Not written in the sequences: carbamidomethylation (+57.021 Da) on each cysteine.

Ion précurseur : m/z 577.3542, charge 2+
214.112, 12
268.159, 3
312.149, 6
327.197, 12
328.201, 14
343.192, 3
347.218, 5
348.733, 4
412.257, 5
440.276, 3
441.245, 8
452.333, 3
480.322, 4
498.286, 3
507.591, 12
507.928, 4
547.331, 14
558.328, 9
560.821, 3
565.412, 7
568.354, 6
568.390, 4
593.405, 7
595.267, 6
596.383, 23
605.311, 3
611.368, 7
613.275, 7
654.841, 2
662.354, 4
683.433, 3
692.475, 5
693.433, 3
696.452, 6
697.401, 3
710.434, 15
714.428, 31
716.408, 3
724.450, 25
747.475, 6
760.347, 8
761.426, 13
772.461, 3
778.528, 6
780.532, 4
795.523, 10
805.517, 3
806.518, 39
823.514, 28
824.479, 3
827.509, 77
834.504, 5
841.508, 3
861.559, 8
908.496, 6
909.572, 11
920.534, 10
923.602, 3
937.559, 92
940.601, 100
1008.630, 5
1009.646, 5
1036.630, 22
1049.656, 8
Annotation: 558.328 (y5), 714.428 (y6), 827.509 (y7), 940.601 (y8), 327.197 (b3), 596.383 (b5), 693.433 (b6), 347.218 (b6^2+), 806.518 (b7), 937.559 (b8), 1036.630 (b9), 697.401 (y6-NH3), 920.534 (b8-NH3), 568.390 (a5), 778.528 (a7), 1008.630 (a9), 568.354 (precursor-H2O^2+), 480.322 (int(ILRP))
Suggested sequence: NVILRPLMVV, near certain, 99%
PTMs: none
Calculated monoisotopic mass: 1152.7053 Da
Matched intensity: 58%
Bonds covered: 8 of 9
Cleavage: one end was not made by the enzyme

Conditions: Proteolysis was carried out with trypsin.